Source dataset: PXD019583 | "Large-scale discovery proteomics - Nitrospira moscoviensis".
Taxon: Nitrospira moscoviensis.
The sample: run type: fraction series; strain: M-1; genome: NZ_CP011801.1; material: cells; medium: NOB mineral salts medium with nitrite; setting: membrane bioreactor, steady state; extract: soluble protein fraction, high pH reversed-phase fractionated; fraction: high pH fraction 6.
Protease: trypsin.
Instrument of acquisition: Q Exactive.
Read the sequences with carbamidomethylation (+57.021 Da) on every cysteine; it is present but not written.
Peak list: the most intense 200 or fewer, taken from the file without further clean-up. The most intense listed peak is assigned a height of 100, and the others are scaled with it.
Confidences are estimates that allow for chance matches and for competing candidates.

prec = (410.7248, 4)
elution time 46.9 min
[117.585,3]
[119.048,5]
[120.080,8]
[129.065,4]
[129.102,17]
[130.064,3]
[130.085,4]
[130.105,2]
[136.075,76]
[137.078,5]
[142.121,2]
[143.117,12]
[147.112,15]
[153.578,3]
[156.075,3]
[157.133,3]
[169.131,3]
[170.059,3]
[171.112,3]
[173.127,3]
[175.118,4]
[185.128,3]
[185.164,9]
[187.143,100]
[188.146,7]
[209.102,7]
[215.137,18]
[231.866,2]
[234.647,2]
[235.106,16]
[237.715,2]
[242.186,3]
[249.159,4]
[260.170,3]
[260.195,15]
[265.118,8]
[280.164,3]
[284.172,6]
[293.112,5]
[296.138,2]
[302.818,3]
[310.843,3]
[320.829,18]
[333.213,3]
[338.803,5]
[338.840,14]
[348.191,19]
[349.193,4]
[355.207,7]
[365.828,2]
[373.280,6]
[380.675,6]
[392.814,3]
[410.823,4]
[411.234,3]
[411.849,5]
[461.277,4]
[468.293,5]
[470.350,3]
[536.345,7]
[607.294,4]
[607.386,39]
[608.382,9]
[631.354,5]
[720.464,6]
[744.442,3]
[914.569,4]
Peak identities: y1+ +K 147.11, y2+ +H 284.17, y3+ +A 355.21, y4+ +L 468.29, y4++ 234.65, y5+ +Y 631.35, y6+ +L 744.44, b2+ +LK 242.19, y1-H2O+ 129.10, y1-NH3+ 130.09, int YLA 348.19, int LYLA 461.28, immonium Y 136.08, y1-H2O+ isotope 130.11, immonium Y isotope 137.08, int YLA isotope 349.19
Possible peptides:
- LKQAYYELYLAHK, probability 0.99
Mods: none; Calculated monoisotopic mass: 1638.8770 Da; Cleavages seen: 7 of 12; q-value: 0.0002; From protein: Putative heavy metal efflux pump protein CzcC (NITMOv2_2911, A0A0K2GFD8); Residues: 140-152; Precursor neutral mass: 1638.870 Da; Stretches of unproven order: L1-K2, Q3-E7